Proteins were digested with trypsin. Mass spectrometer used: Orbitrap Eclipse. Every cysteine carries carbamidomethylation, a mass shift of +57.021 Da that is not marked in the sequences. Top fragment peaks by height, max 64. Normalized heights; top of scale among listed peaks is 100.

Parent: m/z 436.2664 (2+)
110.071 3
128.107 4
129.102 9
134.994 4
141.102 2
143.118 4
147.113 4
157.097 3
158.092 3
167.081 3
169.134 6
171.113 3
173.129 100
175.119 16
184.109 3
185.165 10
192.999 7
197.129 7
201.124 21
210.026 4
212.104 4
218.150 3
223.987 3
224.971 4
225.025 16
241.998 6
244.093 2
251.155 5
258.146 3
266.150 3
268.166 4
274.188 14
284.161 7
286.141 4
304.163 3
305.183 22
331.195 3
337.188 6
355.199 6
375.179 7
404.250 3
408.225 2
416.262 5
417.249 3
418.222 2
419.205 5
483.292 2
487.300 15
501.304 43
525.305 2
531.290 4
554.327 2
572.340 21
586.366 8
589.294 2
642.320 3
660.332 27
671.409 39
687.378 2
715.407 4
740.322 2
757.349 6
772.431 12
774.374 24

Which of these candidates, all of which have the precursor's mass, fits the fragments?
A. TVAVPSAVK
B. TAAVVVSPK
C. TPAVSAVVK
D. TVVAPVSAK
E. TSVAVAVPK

(D)
The b and y ions that match come to 6 for A, 2 for B, 1 for C, 9 for D and 1 for E.

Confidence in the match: very strong
Peak identities: {"y1": 147.11, "y2": 218.15, "y3": 305.18, "y4": 404.25, "y5": 501.30, "y5^2+": 251.16, "y6": 572.34, "y7": 671.41, "b2": 201.12, "y1-H2O": 129.10, "y5-H2O": 483.29, "y6-H2O": 554.33, "a2": 173.13, "int VA-CO": 143.12, "int PV-CO": 169.13, "int VA": 171.11, "int PV": 197.13, "int VSA": 258.15, "int PVS-H2O": 266.15, "int VAP": 268.17, "int PVS": 284.16, "int APVS": 355.20}
Likely interfering peptide: VGEVAAAVR (2+, m/z 436.25): b2 157.10, y1 175.12, y2 274.19, b3 286.14, y4 416.26, y5 487.30, y6 586.37, y7 715.41, y8 772.43